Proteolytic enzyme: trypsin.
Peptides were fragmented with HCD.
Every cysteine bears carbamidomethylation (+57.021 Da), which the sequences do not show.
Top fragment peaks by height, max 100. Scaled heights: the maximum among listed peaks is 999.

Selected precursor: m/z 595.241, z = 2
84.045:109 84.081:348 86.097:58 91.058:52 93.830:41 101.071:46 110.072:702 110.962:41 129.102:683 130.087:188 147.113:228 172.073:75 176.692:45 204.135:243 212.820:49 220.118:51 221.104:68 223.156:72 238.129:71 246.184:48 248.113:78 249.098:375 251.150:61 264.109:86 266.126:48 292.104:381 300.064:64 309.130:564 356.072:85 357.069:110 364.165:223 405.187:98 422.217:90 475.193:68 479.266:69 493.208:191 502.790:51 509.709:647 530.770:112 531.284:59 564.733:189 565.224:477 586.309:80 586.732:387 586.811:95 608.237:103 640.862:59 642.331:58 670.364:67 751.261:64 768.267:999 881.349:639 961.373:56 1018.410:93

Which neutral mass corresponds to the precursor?
1188.467 Da, which is the difference m/z − 1.00728 multiplied by 2.

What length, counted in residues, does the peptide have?
Residues: 9.

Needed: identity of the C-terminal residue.
Lysine, i.e. K.

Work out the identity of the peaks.
84.045: Imm-E-H2O | 84.081: Imm-K-NH3 | 86.097: Imm-L/I | 101.071: Imm-Q | 110.072: Imm-H | 129.102: y(1)-H2O | 130.087: y(1)-NH3 | 147.113: y(1) | 172.073: b(1) | 204.135: y(2) | 223.156: int. HI-CO | 251.150: int. HI | 292.104: b(2)-NH3 | 309.130: b(2) | 364.165: y(3) | 405.187: b(3)-NH3 | 422.217: b(3) | 493.208: y(4) | 509.709: y(8)++ | 565.224: b(4)-NH3 | 586.732: p-NH3++ | 608.237: y(5) | 768.267: y(6) | 881.349: y(7) | 1018.410: y(8)

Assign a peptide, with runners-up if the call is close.
(+43.01)-QHICDECGK 0.99

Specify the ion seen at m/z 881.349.
The signal at m/z 881.349 corresponds to y(7), namely the last 7 residues (ICDECGK), charge 1+.

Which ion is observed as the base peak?
The peak at m/z 768.267 is assigned to y(6), which represents the last 6 residues (CDECGK), charge 1+.

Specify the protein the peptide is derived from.
Zinc finger protein 24 (ZNF24, P17028), residues 250 to 258.